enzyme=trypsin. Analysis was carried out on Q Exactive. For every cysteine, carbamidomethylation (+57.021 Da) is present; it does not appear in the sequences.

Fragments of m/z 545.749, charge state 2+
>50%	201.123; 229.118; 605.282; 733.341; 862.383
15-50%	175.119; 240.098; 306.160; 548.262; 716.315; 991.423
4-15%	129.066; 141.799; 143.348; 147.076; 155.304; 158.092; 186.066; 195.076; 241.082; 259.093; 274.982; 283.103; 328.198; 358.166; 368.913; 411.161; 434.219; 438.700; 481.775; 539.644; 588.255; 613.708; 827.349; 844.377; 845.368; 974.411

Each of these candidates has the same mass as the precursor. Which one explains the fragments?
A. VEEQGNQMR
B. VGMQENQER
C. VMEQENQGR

A - VEEQGNQMR. Match counts for b and y ions: 9 for A, 2 for B and 2 for C.

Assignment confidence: 0.99
Annotated peaks: 158.092: y1-NH3, 175.119: y1, 201.123: a2, 229.118: b2, 241.082: int EE-H2O, 259.093: int EE, 306.160: y2, 434.219: y3, 548.262: y4, 588.255: y5-NH3, 605.282: y5, 716.315: y6-NH3, 733.341: y6, 844.377: y7-H2O, 862.383: y7, 991.423: y8